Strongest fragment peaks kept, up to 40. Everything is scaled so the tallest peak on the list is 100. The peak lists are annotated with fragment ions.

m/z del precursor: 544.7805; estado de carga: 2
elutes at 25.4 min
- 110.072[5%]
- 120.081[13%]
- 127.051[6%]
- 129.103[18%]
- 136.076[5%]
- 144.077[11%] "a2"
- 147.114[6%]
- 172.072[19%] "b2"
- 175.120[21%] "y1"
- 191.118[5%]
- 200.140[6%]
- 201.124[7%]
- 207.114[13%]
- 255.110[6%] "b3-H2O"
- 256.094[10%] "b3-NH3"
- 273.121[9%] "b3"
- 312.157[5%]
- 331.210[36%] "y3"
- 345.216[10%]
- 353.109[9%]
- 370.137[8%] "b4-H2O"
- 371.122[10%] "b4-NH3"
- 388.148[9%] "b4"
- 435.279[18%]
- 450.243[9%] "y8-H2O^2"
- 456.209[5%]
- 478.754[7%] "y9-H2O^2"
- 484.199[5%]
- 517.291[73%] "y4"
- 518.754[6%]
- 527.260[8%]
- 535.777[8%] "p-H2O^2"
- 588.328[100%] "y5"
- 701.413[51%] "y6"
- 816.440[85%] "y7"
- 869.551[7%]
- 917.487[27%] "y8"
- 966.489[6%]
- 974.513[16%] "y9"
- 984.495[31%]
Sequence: NGTDLAWGVR, probability 0.99
PTMs: none; Elemental formula: C47H73N15O15; Matched intensity: 73%; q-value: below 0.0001; Species: Nitratidesulfovibrio vulgaris; Order not fixed by the main ion series: G8-V9

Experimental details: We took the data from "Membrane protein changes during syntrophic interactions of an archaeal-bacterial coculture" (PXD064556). Organisms in this study: Nitratidesulfovibrio vulgaris str. Hildenborough and Methanococcus maripaludis S2. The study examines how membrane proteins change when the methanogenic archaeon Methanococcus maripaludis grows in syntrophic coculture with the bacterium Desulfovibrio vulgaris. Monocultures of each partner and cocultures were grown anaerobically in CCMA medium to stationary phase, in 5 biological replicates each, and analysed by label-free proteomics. Experimental condition: material: whole cells; medium: CCMA medium, anaerobic, 37 °C; time: stationary phase. Proteins were proteolysed with trypsin. Instrument and fragmentation method: Orbitrap Exploris 480, HCD.